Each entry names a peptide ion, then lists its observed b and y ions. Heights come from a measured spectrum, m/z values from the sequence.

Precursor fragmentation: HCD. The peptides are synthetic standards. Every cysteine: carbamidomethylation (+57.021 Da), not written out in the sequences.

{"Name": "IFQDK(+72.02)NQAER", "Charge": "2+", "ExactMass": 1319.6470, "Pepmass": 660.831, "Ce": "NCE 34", "peak_mz": [175.119, 261.160, 304.162, 375.199, 617.300, 817.416, 818.404, 932.443, 1207.570], "y": [1000, 90, 175, 145, 284, 247, 157, 860, 125], "label": ["y1", "b2", "y2", "y3", "y5", "y6", "b6", "y7", "y9"]}

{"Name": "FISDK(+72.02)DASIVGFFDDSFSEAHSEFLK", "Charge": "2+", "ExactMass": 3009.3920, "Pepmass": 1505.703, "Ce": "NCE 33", "peak_mz": [147.113, 260.197, 261.160, 348.192, 407.265, 463.219, 536.308, 623.340, 663.335, 760.399, 778.362, 831.436, 849.399, 936.431, 960.479, 1047.510, 1049.515, 1194.579, 1281.611, 1396.638, 1511.665, 1658.733, 1805.802, 1862.823, 1961.892, 1963.896], "y": [154, 151, 560, 229, 283, 318, 208, 700, 321, 1000, 396, 711, 273, 252, 333, 532, 63, 153, 688, 479, 332, 434, 152, 676, 353, 126], "label": ["y1", "y2", "b2", "b3", "y3", "b4", "y4", "y5", "b5", "y6", "b6", "y7", "b7", "b8", "y8", "y9", "b9", "y10", "y11", "y12", "y13", "y14", "y15", "y16", "y17", "b17"]}

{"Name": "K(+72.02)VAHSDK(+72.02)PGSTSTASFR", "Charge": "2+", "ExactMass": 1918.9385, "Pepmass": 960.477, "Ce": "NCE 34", "peak_mz": [175.119, 300.192, 371.229, 409.219, 508.288, 595.320, 710.347, 769.384, 775.366, 810.884, 910.463, 913.437, 1010.490, 1210.606, 1325.633, 1412.665, 1549.724, 1620.761], "y": [279, 176, 230, 96, 149, 81, 215, 76, 225, 84, 211, 75, 1000, 350, 184, 570, 120, 70], "label": ["y1", "b2", "b3", "y3", "b4", "b5", "b6", "y7", "y14++", "y15++", "b7", "y9", "y10", "y11", "y12", "y13", "y14", "y15"]}

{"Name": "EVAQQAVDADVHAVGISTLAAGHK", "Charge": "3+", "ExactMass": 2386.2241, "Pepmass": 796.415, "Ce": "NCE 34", "peak_mz": [147.113, 229.118, 284.172, 300.155, 341.193, 412.230, 483.267, 596.352, 631.354, 697.399, 784.431, 880.968, 954.537, 1053.605, 1124.642, 1261.701], "y": [342, 794, 234, 904, 351, 250, 369, 171, 315, 191, 387, 219, 1000, 707, 799, 430], "label": ["y1", "b2", "y2", "b3", "y3", "y4", "y5", "y6", "y13++", "y7", "y8", "y18++", "y10", "y11", "y12", "y13"]}

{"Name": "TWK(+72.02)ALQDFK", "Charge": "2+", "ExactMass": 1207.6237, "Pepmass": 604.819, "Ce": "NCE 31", "peak_mz": [147.113, 288.134, 294.181, 409.208, 458.232, 461.256, 488.250, 531.766, 537.267, 554.295, 559.287, 650.351, 672.372, 721.388, 800.430, 915.457, 921.504, 1062.526, 1107.583], "y": [361, 541, 400, 175, 113, 66, 189, 5, 171, 97, 56, 316, 20, 675, 7, 15, 1000, 9, 11], "label": ["y1", "b2", "y2", "y3", "b7++", "y7++", "b3", "b8++", "y4", "y8++", "b4", "y5", "b5", "y6", "b6", "b7", "y7", "b8", "y8"]}

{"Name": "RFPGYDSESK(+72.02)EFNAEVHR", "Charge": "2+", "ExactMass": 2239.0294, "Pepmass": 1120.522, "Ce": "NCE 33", "peak_mz": [175.119, 304.177, 312.178, 411.246, 540.289, 736.341, 872.437, 952.416, 968.937, 1033.466, 1042.471, 1239.564, 1288.628, 1504.703, 1829.798, 1928.866, 1936.867], "y": [772, 178, 86, 198, 63, 1000, 136, 146, 71, 96, 103, 97, 165, 632, 140, 66, 112], "label": ["y1", "b2", "y2", "y3", "y4", "b6", "y7", "b8", "y16++", "b17++", "y17++", "b10", "y10", "y12", "b15", "b16", "y16"]}

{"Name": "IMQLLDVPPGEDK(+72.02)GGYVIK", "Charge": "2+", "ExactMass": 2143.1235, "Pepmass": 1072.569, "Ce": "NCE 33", "peak_mz": [147.113, 245.132, 260.197, 373.190, 486.274, 579.350, 599.359, 617.819, 636.372, 666.346, 714.385, 813.454, 836.488, 951.515, 1137.579, 1234.631, 1331.684, 1430.753, 1545.780], "y": [39, 71, 34, 393, 116, 20, 37, 18, 49, 43, 53, 17, 139, 40, 82, 140, 1000, 59, 67], "label": ["y1", "b2", "y2", "b3", "b4", "y5", "b5", "y11++", "y6", "y12++", "b6", "b7", "y7", "y8", "y10", "y11", "y12", "y13", "y14"]}